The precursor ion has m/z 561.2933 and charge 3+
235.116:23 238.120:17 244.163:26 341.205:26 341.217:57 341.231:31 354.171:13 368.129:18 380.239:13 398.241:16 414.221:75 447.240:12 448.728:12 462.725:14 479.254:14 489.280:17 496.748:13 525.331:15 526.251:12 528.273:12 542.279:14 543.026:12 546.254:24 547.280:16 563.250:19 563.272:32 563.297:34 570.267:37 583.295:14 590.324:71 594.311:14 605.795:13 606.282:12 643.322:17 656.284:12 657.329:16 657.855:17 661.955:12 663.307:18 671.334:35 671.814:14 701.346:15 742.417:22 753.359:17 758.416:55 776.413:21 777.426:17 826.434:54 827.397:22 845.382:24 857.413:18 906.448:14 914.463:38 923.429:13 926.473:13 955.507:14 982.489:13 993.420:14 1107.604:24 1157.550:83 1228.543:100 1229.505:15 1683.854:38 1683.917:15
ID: no reliable match
Precursor neutral mass: 1680.858 Da

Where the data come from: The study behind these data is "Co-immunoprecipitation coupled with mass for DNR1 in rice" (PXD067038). The sample was sourced from Oryza sativa. Sample details: strain: Zhonghua 11; genotype: pAct::DNR1-Flag transgenic; treatment: anti-Flag co-immunoprecipitation of DNR1-Flag; extract: anti-Flag immunoprecipitate, gel band. The protein sample was treated with trypsin for digestion. How were the spectra acquired? On autoflex, using CID.